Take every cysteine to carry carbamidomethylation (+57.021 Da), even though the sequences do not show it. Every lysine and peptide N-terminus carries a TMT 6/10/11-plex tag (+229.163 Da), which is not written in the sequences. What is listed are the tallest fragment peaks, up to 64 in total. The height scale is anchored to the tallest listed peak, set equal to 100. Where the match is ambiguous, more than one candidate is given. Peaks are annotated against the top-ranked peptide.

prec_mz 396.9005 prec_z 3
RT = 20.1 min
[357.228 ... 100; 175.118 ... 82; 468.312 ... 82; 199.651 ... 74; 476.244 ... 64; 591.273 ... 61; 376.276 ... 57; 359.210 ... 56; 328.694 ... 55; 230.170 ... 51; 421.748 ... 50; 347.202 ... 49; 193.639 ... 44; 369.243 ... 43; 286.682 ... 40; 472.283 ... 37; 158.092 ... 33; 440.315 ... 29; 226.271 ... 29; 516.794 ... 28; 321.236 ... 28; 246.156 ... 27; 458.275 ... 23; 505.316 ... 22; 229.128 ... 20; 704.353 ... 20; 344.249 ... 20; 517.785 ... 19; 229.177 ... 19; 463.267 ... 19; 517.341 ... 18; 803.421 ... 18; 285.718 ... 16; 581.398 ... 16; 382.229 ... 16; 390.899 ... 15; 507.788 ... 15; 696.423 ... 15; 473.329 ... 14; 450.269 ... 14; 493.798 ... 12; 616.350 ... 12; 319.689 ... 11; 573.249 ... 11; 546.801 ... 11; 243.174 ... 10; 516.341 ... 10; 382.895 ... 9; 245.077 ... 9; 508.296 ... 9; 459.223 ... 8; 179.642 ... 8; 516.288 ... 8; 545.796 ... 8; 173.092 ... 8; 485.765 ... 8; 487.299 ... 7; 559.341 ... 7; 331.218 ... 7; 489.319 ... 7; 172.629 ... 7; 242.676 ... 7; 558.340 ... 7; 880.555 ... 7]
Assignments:
- y1 +R, 175.118
- y2 +A, 246.156
- y3 +T, 347.202
- y4 +E, 476.244
- y5 +D, 591.273
- y6 +L, 704.353
- y7 +V, 803.421
- b1²⁺ +R, 193.639
- b2²⁺ +V, 243.174
- b4²⁺ +LD, 357.228
- b5²⁺ +E, 421.748
- b7²⁺ +TA, 507.788
- y1-NH3, 158.092
- y2-NH3, 229.128
- y4-NH3, 459.223
- b2-NH3, 468.312
- b3-NH3, 581.398
- b4-NH3, 696.423
- b6-H2O²⁺, 463.267
- parent-H2O³⁺, 390.899
- TA internal, 173.092
- DE internal, 245.077
- cleaved tag, 230.170
Hits:
- RVLDETAR [99%]
Monoisotopic mass: 1187.6825 Da | Intensity explained: 49% | Backbone bonds with an ion: 7 of 7 | Order not fixed by the main ion series: none

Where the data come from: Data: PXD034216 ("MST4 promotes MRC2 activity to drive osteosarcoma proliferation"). The sample was prepared from Homo sapiens. The sample: strain: SaOS-2; material: osteosarcoma cells; tmt mix: MST4 overexpression and empty vector control, three replicates each. Peptides were produced with trypsin as the protease. Note that the data were acquired on Orbitrap Fusion with HCD fragmentation.